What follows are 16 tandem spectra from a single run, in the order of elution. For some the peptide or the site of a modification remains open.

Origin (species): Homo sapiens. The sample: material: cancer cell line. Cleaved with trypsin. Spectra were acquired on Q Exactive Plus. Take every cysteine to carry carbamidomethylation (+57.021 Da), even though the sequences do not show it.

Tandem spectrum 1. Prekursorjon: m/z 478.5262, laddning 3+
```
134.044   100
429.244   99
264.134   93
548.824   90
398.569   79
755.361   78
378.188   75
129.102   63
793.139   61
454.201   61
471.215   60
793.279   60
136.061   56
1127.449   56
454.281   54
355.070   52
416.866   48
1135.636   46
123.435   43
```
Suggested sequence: KREPEDEGEDDD
Certainty: highly likely, 90%
Fragment annotation:
```
134.044   100 "y1"
429.244   99 "unknown"
264.134   93 "unknown"
548.824   90 "unknown"
398.569   79 "unknown"
755.361   78 "b6"
378.188   75 "b6++"
129.102   63 "unknown"
793.139   61 "unknown"
454.201   61 "unknown"
471.215   60 "b8++"
793.279   60 "unknown"
136.061   56 "unknown"
1127.449   56 "unknown"
454.281   54 "unknown"
355.070   52 "unknown"
416.866   48 "unknown"
1135.636   46 "unknown"
123.435   43 "unknown"
```

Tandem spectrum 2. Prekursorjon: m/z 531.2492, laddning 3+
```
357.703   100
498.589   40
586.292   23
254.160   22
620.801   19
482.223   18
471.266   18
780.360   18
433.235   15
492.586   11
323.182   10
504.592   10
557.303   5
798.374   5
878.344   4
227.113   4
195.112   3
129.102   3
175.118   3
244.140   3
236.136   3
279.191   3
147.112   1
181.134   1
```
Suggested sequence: RPS[Phospho]PTSGDSRPAAGR
Certainty: highly likely, 90%
Fragment annotation:
```
357.703   100 "y7++"
498.589   40 "precursor-H3PO4+++"
586.292   23 "y12++"
254.160   22 "b2"
620.801   19 "y13-H3PO4++"
482.223   18 "unknown"
471.266   18 "y5"
780.360   18 "b8-H3PO4"
433.235   15 "unknown"
492.586   11 "unknown"
323.182   10 "b3-H3PO4"
504.592   10 "unknown"
557.303   5 "unknown"
798.374   5 "unknown"
878.344   4 "b8"
227.113   4 "unknown"
195.112   3 "unknown"
129.102   3 "unknown"
175.118   3 "y1"
244.140   3 "int(SR)"
236.136   3 "y5++"
279.191   3 "unknown"
147.112   1 "unknown"
181.134   1 "unknown"
```

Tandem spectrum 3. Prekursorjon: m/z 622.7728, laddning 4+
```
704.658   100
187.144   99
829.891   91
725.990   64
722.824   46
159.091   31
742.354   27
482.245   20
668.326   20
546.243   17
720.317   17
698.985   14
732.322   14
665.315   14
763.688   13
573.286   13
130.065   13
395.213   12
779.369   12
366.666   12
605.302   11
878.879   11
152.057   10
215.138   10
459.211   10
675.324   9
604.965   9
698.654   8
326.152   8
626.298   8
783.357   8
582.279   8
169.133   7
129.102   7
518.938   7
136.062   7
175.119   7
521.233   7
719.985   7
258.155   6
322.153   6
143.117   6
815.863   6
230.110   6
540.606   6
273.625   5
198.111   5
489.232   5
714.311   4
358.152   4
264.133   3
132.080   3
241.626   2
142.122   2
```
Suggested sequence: TLDS[Phospho]DEERPRPAPPDWSHM[Oxidation]R
Certainty: more likely than not, 80%
Also possible: T[Phospho]LDSDEERPRPAPPDWSHM[Oxidation]R, less likely, 5%
The peaks do not settle the modification site.
Fragment annotation (first sequence):
```
704.658   100 "unknown"
187.144   99 "a2"
829.891   91 "b15-H3PO4++"
725.990   64 "unknown"
722.824   46 "unknown"
159.091   31 "imm. W"
742.354   27 "unknown"
482.245   20 "y4-CH4SO"
668.326   20 "y5-CH4SO"
546.243   17 "y4"
720.317   17 "unknown"
698.985   14 "unknown"
732.322   14 "y5"
665.315   14 "unknown"
763.688   13 "unknown"
573.286   13 "unknown"
130.065   13 "unknown"
395.213   12 "y3-CH4SO"
779.369   12 "unknown"
366.666   12 "y5++"
605.302   11 "unknown"
878.879   11 "b15++"
152.057   10 "unknown"
215.138   10 "b2"
459.211   10 "y3"
675.324   9 "b12-H3PO4++"
604.965   9 "unknown"
698.654   8 "unknown"
326.152   8 "unknown"
626.298   8 "y15+++"
783.357   8 "unknown"
582.279   8 "unknown"
169.133   7 "unknown"
129.102   7 "unknown"
518.938   7 "unknown"
136.062   7 "unknown"
175.119   7 "y1"
521.233   7 "y8++"
719.985   7 "unknown"
258.155   6 "y2-CH4SO"
322.153   6 "y2"
143.117   6 "unknown"
815.863   6 "unknown"
230.110   6 "y3++"
540.606   6 "unknown"
273.625   5 "y4++"
198.111   5 "y3-CH4SO++"
489.232   5 "y8-CH4SO++"
714.311   4 "y5-H2O"
358.152   4 "y5-NH3++"
264.133   3 "unknown"
132.080   3 "unknown"
241.626   2 "y4-CH4SO++"
142.122   2 "unknown"
```

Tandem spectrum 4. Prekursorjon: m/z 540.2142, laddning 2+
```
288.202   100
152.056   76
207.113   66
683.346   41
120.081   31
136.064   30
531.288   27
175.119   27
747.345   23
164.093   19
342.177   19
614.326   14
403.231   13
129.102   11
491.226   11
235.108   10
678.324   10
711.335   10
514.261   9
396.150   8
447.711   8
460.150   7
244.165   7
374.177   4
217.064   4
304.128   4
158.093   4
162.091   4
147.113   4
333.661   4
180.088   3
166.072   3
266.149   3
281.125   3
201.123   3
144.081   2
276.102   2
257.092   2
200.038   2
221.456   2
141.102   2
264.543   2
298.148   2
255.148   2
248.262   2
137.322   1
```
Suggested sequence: SFS[Phospho]M[Oxidation]QDLR
Certainty: almost certain, 99%
Fragment annotation:
```
288.202   100 "y2"
152.056   76 "unknown"
207.113   66 "a2"
683.346   41 "unknown"
120.081   31 "imm. F"
136.064   30 "unknown"
531.288   27 "y4"
175.119   27 "y1"
747.345   23 "y6-H3PO4"
164.093   19 "unknown"
342.177   19 "unknown"
614.326   14 "y5-CH4SO"
403.231   13 "y3"
129.102   11 "unknown"
491.226   11 "precursor-H3PO4++"
235.108   10 "b2"
678.324   10 "y5"
711.335   10 "unknown"
514.261   9 "y4-NH3"
396.150   8 "unknown"
447.711   8 "y7-H3PO4++"
460.150   7 "unknown"
244.165   7 "unknown"
374.177   4 "y6-H3PO4++"
217.064   4 "unknown"
304.128   4 "b3-H3PO4"
158.093   4 "y1-NH3"
162.091   4 "unknown"
147.113   4 "unknown"
333.661   4 "unknown"
180.088   3 "unknown"
166.072   3 "unknown"
266.149   3 "y4++"
281.125   3 "unknown"
201.123   3 "unknown"
144.081   2 "unknown"
276.102   2 "int(M[Oxidation]Q)"
257.092   2 "unknown"
200.038   2 "unknown"
221.456   2 "unknown"
141.102   2 "unknown"
264.543   2 "unknown"
298.148   2 "unknown"
255.148   2 "unknown"
248.262   2 "unknown"
137.322   1 "unknown"
```

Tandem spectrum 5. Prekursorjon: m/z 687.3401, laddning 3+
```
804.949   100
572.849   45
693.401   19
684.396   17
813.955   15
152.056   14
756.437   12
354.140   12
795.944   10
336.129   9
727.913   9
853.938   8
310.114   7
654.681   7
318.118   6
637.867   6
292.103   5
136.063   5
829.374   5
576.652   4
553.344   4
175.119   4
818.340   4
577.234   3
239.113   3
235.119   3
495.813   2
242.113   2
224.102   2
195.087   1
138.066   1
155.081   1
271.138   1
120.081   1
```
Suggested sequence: DTHPGS[Phospho]PGSPGPALRPLPAR
Certainty: about even, 60%
Also possible: DTHPGSPGS[Phospho]PGPALRPLPAR, less likely, 25%
The peaks do not settle the modification site.
Fragment annotation (first sequence):
```
804.949   100 "y17-H3PO4++"
572.849   45 "y11++"
693.401   19 "y14++"
684.396   17 "y14-H2O++"
813.955   15 "unknown"
152.056   14 "unknown"
756.437   12 "unknown"
354.140   12 "b3"
795.944   10 "unknown"
336.129   9 "b3-H2O"
727.913   9 "y15-H3PO4++"
853.938   8 "y17++"
310.114   7 "unknown"
654.681   7 "precursor-H3PO4+++"
318.118   6 "unknown"
637.867   6 "unknown"
292.103   5 "unknown"
136.063   5 "unknown"
829.374   5 "unknown"
576.652   4 "unknown"
553.344   4 "y5"
175.119   4 "y1"
818.340   4 "b9-H3PO4"
577.234   3 "b6-H3PO4"
239.113   3 "int(TH)"
235.119   3 "int(HP)"
495.813   2 "y9++"
242.113   2 "int(PGS)"
224.102   2 "int(PGS-H2O)"
195.087   1 "unknown"
138.066   1 "unknown"
155.081   1 "int(PG)"
271.138   1 "unknown"
120.081   1 "unknown"
```

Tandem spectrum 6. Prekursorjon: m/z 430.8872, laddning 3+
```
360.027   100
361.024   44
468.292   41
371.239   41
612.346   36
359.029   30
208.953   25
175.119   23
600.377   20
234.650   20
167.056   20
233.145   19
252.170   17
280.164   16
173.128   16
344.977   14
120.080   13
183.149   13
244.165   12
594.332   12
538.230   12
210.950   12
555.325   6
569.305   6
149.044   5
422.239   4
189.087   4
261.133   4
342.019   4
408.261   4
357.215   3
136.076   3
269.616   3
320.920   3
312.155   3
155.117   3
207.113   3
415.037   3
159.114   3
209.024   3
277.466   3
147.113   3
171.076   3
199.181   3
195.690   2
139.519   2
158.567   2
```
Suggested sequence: STS[Phospho]PIIGSPPVR
Certainty: highly likely, 95%
Fragment annotation:
```
360.027   100 "unknown"
361.024   44 "unknown"
468.292   41 "y4"
371.239   41 "y3"
612.346   36 "y6"
359.029   30 "unknown"
208.953   25 "unknown"
175.119   23 "y1"
600.377   20 "unknown"
234.650   20 "y4++"
167.056   20 "unknown"
233.145   19 "unknown"
252.170   17 "unknown"
280.164   16 "unknown"
173.128   16 "unknown"
344.977   14 "unknown"
120.080   13 "unknown"
183.149   13 "unknown"
244.165   12 "unknown"
594.332   12 "y6-H2O"
538.230   12 "unknown"
210.950   12 "unknown"
555.325   6 "y5"
569.305   6 "unknown"
149.044   5 "unknown"
422.239   4 "unknown"
189.087   4 "b2"
261.133   4 "unknown"
342.019   4 "unknown"
408.261   4 "unknown"
357.215   3 "unknown"
136.076   3 "unknown"
269.616   3 "unknown"
320.920   3 "unknown"
312.155   3 "unknown"
155.117   3 "unknown"
207.113   3 "unknown"
415.037   3 "unknown"
159.114   3 "unknown"
209.024   3 "unknown"
277.466   3 "unknown"
147.113   3 "unknown"
171.076   3 "b2-H2O"
199.181   3 "unknown"
195.690   2 "unknown"
139.519   2 "unknown"
158.567   2 "unknown"
```

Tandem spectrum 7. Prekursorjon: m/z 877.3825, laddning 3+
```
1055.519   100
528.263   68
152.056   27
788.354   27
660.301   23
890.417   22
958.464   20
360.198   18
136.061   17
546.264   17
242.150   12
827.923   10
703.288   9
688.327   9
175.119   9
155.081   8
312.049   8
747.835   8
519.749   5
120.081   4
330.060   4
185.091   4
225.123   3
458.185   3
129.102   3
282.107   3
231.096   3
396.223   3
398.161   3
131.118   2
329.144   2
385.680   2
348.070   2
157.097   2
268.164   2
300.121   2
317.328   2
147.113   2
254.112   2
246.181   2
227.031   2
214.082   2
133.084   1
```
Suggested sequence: LQSTEFS[Phospho]PSGSETGSPGLQNGEGQR
Certainty: less likely, 25%
Also possible: LQS[Phospho]TEFSPSGSETGSPGLQNGEGQR, less likely, 20%; LQSTEFSPSGSETGS[Phospho]PGLQNGEGQR, less likely, 10%; LQST[Phospho]EFSPSGSETGSPGLQNGEGQR, less likely, 10%
The peaks do not settle the modification site.
Fragment annotation (first sequence):
```
1055.519   100 "y10"
528.263   68 "y10++"
152.056   27 "unknown"
788.354   27 "y7"
660.301   23 "y6"
890.417   22 "unknown"
958.464   20 "y9"
360.198   18 "y3"
136.061   17 "unknown"
546.264   17 "y5"
242.150   12 "b2"
827.923   10 "unknown"
703.288   9 "unknown"
688.327   9 "b6-H2O"
175.119   9 "y1"
155.081   8 "int(PG)"
312.049   8 "unknown"
747.835   8 "unknown"
519.749   5 "y10-NH3++"
120.081   4 "imm. F"
330.060   4 "unknown"
185.091   4 "int(PS)"
225.123   3 "b2-NH3"
458.185   3 "int(PSGSE)"
129.102   3 "unknown"
282.107   3 "unknown"
231.096   3 "int(TE)"
396.223   3 "int(PGLQ)"
398.161   3 "unknown"
131.118   2 "unknown"
329.144   2 "int(PSGS)"
385.680   2 "y7-H2O++"
348.070   2 "unknown"
157.097   2 "int(PS-CO)"
268.164   2 "int(PGL)"
300.121   2 "unknown"
317.328   2 "unknown"
147.113   2 "unknown"
254.112   2 "unknown"
246.181   2 "unknown"
227.031   2 "unknown"
214.082   2 "unknown"
133.084   1 "unknown"
```

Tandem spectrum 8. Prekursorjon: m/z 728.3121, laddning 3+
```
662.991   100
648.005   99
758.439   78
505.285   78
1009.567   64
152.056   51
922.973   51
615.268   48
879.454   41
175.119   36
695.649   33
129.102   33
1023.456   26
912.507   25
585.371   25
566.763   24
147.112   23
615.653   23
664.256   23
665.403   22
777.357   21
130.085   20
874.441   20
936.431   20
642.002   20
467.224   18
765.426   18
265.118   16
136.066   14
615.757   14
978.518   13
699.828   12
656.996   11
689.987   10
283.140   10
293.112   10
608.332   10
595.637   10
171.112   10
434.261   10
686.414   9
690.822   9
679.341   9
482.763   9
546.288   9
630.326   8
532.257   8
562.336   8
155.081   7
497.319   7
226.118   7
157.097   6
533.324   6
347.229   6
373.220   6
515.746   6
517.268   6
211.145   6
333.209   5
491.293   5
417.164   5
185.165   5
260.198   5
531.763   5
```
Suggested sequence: S[Phospho]DVFRDSFSHS[Phospho]PGAVSSLK
Certainty: more likely than not, 70%
Also possible: SDVFRDS[Phospho]FSHS[Phospho]PGAVSSLK, less likely, 15%; SDVFRDSFS[Phospho]HS[Phospho]PGAVSSLK, less likely, 5%
The peaks do not settle the modification site.
Fragment annotation (first sequence):
```
662.991   100 "unknown"
648.005   99 "unknown"
758.439   78 "y8"
505.285   78 "unknown"
1009.567   64 "unknown"
152.056   51 "unknown"
922.973   51 "unknown"
615.268   48 "unknown"
879.454   41 "unknown"
175.119   36 "unknown"
695.649   33 "precursor-H3PO4+++"
129.102   33 "y1-H2O"
1023.456   26 "b9-H3PO4"
912.507   25 "unknown"
585.371   25 "unknown"
566.763   24 "y11-NH3++"
147.112   23 "y1"
615.653   23 "unknown"
664.256   23 "b11-H3PO4++"
665.403   22 "unknown"
777.357   21 "unknown"
130.085   20 "y1-NH3"
874.441   20 "unknown"
936.431   20 "b8-H3PO4"
642.002   20 "unknown"
467.224   18 "unknown"
765.426   18 "unknown"
265.118   16 "unknown"
136.066   14 "unknown"
615.757   14 "unknown"
978.518   13 "unknown"
699.828   12 "unknown"
656.996   11 "unknown"
689.987   10 "unknown"
283.140   10 "unknown"
293.112   10 "unknown"
608.332   10 "unknown"
595.637   10 "unknown"
171.112   10 "unknown"
434.261   10 "y4"
686.414   9 "unknown"
690.822   9 "unknown"
679.341   9 "unknown"
482.763   9 "y10-H3PO4++"
546.288   9 "unknown"
630.326   8 "unknown"
532.257   8 "unknown"
562.336   8 "unknown"
155.081   7 "unknown"
497.319   7 "unknown"
226.118   7 "int(PGA)"
157.097   6 "unknown"
533.324   6 "y5"
347.229   6 "y3"
373.220   6 "unknown"
515.746   6 "unknown"
517.268   6 "unknown"
211.145   6 "unknown"
333.209   5 "unknown"
491.293   5 "unknown"
417.164   5 "unknown"
185.165   5 "unknown"
260.198   5 "y2"
531.763   5 "unknown"
```

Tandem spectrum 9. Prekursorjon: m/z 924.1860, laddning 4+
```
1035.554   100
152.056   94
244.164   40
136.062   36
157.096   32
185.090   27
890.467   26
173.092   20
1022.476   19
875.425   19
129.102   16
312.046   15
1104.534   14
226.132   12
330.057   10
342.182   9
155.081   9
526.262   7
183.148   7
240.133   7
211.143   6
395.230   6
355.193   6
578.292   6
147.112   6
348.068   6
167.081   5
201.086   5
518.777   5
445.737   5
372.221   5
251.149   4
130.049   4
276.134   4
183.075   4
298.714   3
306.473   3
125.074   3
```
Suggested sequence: EAPSPLM[Oxidation]IHSPQMSQFQSLTHQS[Phospho]PPQQNVQPK
Certainty: less likely, 35%
Also possible: EAPS[Phospho]PLM[Oxidation]IHSPQMSQFQSLTHQSPPQQNVQPK, less likely, 5%; EAPSPLM[Oxidation]IHS[Phospho]PQMSQFQSLTHQSPPQQNVQPK, less likely, 5%; EAPSPLM[Oxidation]IHSPQMSQFQS[Phospho]LTHQSPPQQNVQPK, less likely, 5%
The peaks do not settle the modification site.
Fragment annotation (first sequence):
```
1035.554   100 "y9"
152.056   94 "unknown"
244.164   40 "y2"
136.062   36 "unknown"
157.096   32 "unknown"
185.090   27 "unknown"
890.467   26 "unknown"
173.092   20 "a2"
1022.476   19 "y17++"
875.425   19 "unknown"
129.102   16 "y1-H2O"
312.046   15 "unknown"
1104.534   14 "unknown"
226.132   12 "unknown"
330.057   10 "unknown"
342.182   9 "unknown"
155.081   9 "unknown"
526.262   7 "unknown"
183.148   7 "unknown"
240.133   7 "unknown"
211.143   6 "unknown"
395.230   6 "int(PSPL)"
355.193   6 "y3-NH3"
578.292   6 "unknown"
147.112   6 "y1"
348.068   6 "unknown"
167.081   5 "unknown"
201.086   5 "b2"
518.777   5 "unknown"
445.737   5 "unknown"
372.221   5 "y3"
251.149   4 "unknown"
130.049   4 "unknown"
276.134   4 "unknown"
183.075   4 "b2-H2O"
298.714   3 "unknown"
306.473   3 "unknown"
125.074   3 "unknown"
```

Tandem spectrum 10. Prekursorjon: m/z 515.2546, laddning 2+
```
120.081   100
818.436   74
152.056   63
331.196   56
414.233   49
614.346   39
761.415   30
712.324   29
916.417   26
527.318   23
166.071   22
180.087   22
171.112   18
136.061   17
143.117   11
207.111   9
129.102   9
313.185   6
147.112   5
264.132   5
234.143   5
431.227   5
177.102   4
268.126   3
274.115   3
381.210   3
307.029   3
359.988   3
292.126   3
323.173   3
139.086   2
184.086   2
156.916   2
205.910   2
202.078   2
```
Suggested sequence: LGFSLT[Phospho]PSK
Certainty: almost certain, 98%
Fragment annotation:
```
120.081   100 "imm. F"
818.436   74 "y8-H3PO4"
152.056   63 "unknown"
331.196   56 "y3"
414.233   49 "y4-H3PO4"
614.346   39 "y6-H3PO4"
761.415   30 "y7-H3PO4"
712.324   29 "y6"
916.417   26 "y8"
527.318   23 "y5-H3PO4"
166.071   22 "unknown"
180.087   22 "unknown"
171.112   18 "b2"
136.061   17 "unknown"
143.117   11 "a2"
207.111   9 "unknown"
129.102   9 "y1-H2O"
313.185   6 "y3-H2O"
147.112   5 "y1"
264.132   5 "unknown"
234.143   5 "y2"
431.227   5 "unknown"
177.102   4 "unknown"
268.126   3 "unknown"
274.115   3 "unknown"
381.210   3 "y7-H3PO4++"
307.029   3 "unknown"
359.988   3 "unknown"
292.126   3 "int(GFS)"
323.173   3 "unknown"
139.086   2 "unknown"
184.086   2 "unknown"
156.916   2 "unknown"
205.910   2 "unknown"
202.078   2 "unknown"
```

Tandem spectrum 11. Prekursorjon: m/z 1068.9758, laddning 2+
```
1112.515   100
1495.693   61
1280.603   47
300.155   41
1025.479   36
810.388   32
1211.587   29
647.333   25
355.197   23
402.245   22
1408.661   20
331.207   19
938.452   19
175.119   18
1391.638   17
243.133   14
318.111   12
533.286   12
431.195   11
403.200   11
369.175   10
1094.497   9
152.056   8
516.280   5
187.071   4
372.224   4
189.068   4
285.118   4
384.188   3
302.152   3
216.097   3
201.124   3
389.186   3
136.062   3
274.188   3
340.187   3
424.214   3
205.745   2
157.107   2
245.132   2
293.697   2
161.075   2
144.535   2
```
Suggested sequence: LEGMLSQS[Phospho]VSSQYNMAGVR
Certainty: almost certain, 98%
Fragment annotation:
```
1112.515   100 "y10"
1495.693   61 "y14-H3PO4"
1280.603   47 "y12-H3PO4"
300.155   41 "b3"
1025.479   36 "y9"
810.388   32 "y7"
1211.587   29 "y11"
647.333   25 "y6"
355.197   23 "unknown"
402.245   22 "y4"
1408.661   20 "y13-H3PO4"
331.207   19 "y3"
938.452   19 "y8"
175.119   18 "y1"
1391.638   17 "unknown"
243.133   14 "b2"
318.111   12 "int(EGM)"
533.286   12 "y5"
431.195   11 "b4"
403.200   11 "a4"
369.175   10 "unknown"
1094.497   9 "y10-H2O"
152.056   8 "unknown"
516.280   5 "unknown"
187.071   4 "int(EG)"
372.224   4 "unknown"
189.068   4 "int(GM)"
285.118   4 "unknown"
384.188   3 "unknown"
302.152   3 "int(GML)"
216.097   3 "int(SQ)"
201.124   3 "int(LS)"
389.186   3 "int(GMLS)"
136.062   3 "unknown"
274.188   3 "y2"
340.187   3 "unknown"
424.214   3 "unknown"
205.745   2 "unknown"
157.107   2 "y1-H2O"
245.132   2 "int(ML)"
293.697   2 "unknown"
161.075   2 "int(GM-CO)"
144.535   2 "unknown"
```

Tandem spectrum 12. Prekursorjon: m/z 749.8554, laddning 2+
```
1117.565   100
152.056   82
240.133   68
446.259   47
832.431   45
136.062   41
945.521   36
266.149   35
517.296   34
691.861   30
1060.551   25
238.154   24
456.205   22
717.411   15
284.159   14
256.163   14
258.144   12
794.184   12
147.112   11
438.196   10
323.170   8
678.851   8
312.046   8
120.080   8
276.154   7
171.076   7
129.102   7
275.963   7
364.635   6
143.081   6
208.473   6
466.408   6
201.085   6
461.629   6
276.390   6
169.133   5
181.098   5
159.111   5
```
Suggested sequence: ST[Phospho]LGDLDTVAGLEK
Certainty: about even, 50%
Also possible: S[Phospho]TLGDLDTVAGLEK, about even, 45%
The peaks do not settle the modification site.
Fragment annotation (first sequence):
```
1117.565   100 "y11"
152.056   82 "unknown"
240.133   68 "unknown"
446.259   47 "y4"
832.431   45 "y8"
136.062   41 "unknown"
945.521   36 "y9"
266.149   35 "unknown"
517.296   34 "y5"
691.861   30 "unknown"
1060.551   25 "y10"
238.154   24 "unknown"
456.205   22 "b5-H3PO4"
717.411   15 "y7"
284.159   14 "b3-H3PO4"
256.163   14 "unknown"
258.144   12 "y2-H2O"
794.184   12 "unknown"
147.112   11 "y1"
438.196   10 "unknown"
323.170   8 "unknown"
678.851   8 "unknown"
312.046   8 "unknown"
120.080   8 "unknown"
276.154   7 "y2"
171.076   7 "b2-H3PO4"
129.102   7 "y1-H2O"
275.963   7 "unknown"
364.635   6 "unknown"
143.081   6 "unknown"
208.473   6 "unknown"
466.408   6 "unknown"
201.085   6 "unknown"
461.629   6 "unknown"
276.390   6 "unknown"
169.133   5 "unknown"
181.098   5 "unknown"
159.111   5 "unknown"
```

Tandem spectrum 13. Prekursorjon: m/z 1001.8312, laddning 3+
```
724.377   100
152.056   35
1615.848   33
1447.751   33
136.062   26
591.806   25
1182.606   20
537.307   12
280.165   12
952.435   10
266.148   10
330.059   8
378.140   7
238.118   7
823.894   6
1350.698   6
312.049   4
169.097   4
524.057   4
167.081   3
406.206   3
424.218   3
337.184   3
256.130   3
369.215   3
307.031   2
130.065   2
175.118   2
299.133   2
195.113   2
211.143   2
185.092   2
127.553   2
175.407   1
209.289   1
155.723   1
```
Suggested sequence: S[Phospho]PLGSTASAPAPSALPAPPAPPVFHGMLER
Certainty: more likely than not, 70%
Also possible: SPLGSTASAPAPS[Phospho]ALPAPPAPPVFHGMLER, less likely, 5%; SPLGSTAS[Phospho]APAPSALPAPPAPPVFHGMLER, less likely, 5%
The peaks do not settle the modification site.
Fragment annotation (first sequence):
```
724.377   100 "y13++"
152.056   35 "unknown"
1615.848   33 "y15"
1447.751   33 "y13"
136.062   26 "unknown"
591.806   25 "y10++"
1182.606   20 "y10"
537.307   12 "unknown"
280.165   12 "b3-H3PO4"
952.435   10 "unknown"
266.148   10 "int(PAP)"
330.059   8 "unknown"
378.140   7 "b3"
238.118   7 "int(SAP-H2O)"
823.894   6 "unknown"
1350.698   6 "y12"
312.049   4 "unknown"
169.097   4 "int(AP)"
524.057   4 "unknown"
167.081   3 "b2-H3PO4"
406.206   3 "unknown"
424.218   3 "b5-H3PO4"
337.184   3 "b4-H3PO4"
256.130   3 "int(SAP)"
369.215   3 "int(PSAL)"
307.031   2 "unknown"
130.065   2 "unknown"
175.118   2 "y1"
299.133   2 "unknown"
195.113   2 "int(PP)"
211.143   2 "int(PL)"
185.092   2 "int(PS)"
127.553   2 "unknown"
175.407   1 "unknown"
209.289   1 "unknown"
155.723   1 "unknown"
```

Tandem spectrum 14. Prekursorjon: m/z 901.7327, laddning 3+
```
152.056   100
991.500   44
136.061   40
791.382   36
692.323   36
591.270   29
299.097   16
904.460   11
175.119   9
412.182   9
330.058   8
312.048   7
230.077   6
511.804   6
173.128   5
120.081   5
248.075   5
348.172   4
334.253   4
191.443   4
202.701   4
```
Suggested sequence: DNSISPESDVDTAS[Phospho]TISLVTGETER
Certainty: less likely, 35%
Also possible: DNSISPES[Phospho]DVDTASTISLVTGETER, less likely, 20%; DNSISPESDVDTAST[Phospho]ISLVTGETER, less likely, 15%; DNSISPESDVDT[Phospho]ASTISLVTGETER, less likely, 15%
The peaks do not settle the modification site.
Fragment annotation (first sequence):
```
152.056   100 "unknown"
991.500   44 "y9"
136.061   40 "unknown"
791.382   36 "y7"
692.323   36 "y6"
591.270   29 "y5"
299.097   16 "b3-H2O"
904.460   11 "y8"
175.119   9 "y1"
412.182   9 "b4-H2O"
330.058   8 "unknown"
312.048   7 "unknown"
230.077   6 "b2"
511.804   6 "unknown"
173.128   5 "unknown"
120.081   5 "unknown"
248.075   5 "unknown"
348.172   4 "unknown"
334.253   4 "unknown"
191.443   4 "unknown"
202.701   4 "unknown"
```

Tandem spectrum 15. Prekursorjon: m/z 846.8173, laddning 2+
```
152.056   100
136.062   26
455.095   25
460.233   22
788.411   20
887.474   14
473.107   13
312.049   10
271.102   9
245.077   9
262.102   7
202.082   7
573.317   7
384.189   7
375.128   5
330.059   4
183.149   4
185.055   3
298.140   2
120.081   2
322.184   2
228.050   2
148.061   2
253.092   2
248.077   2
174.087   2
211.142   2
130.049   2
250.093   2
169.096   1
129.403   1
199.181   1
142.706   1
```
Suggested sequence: NSS[Phospho]LLSFDNEDENE
Certainty: about even, 60%
Also possible: NSSLLS[Phospho]FDNEDENE, less likely, 25%
The peaks do not settle the modification site.
Fragment annotation (first sequence):
```
152.056   100 "unknown"
136.062   26 "unknown"
455.095   25 "unknown"
460.233   22 "unknown"
788.411   20 "unknown"
887.474   14 "unknown"
473.107   13 "unknown"
312.049   10 "unknown"
271.102   9 "b3-H3PO4"
245.077   9 "y2-NH3"
262.102   7 "y2"
202.082   7 "b2"
573.317   7 "unknown"
384.189   7 "b4-H3PO4"
375.128   5 "unknown"
330.059   4 "unknown"
183.149   4 "unknown"
185.055   3 "b2-NH3"
298.140   2 "unknown"
120.081   2 "imm. F"
322.184   2 "unknown"
228.050   2 "unknown"
148.061   2 "y1"
253.092   2 "unknown"
248.077   2 "unknown"
174.087   2 "a2"
211.142   2 "unknown"
130.049   2 "y1-H2O"
250.093   2 "unknown"
169.096   1 "unknown"
129.403   1 "unknown"
199.181   1 "unknown"
142.706   1 "unknown"
```

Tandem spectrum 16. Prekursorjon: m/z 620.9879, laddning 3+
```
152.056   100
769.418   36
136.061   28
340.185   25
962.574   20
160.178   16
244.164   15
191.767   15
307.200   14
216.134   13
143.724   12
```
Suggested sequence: KSGSELPS[Phospho]ILPEIWPK
Certainty: less likely, 25%
Also possible: KSGS[Phospho]ELPSILPEIWPK, less likely, 25%; KS[Phospho]GSELPSILPEIWPK, less likely, 10%
The peaks do not settle the modification site.
Fragment annotation (first sequence):
```
152.056   100 "unknown"
769.418   36 "y6"
136.061   28 "unknown"
340.185   25 "int(ELP)"
962.574   20 "unknown"
160.178   16 "unknown"
244.164   15 "y2"
191.767   15 "unknown"
307.200   14 "unknown"
216.134   13 "b2"
143.724   12 "unknown"
```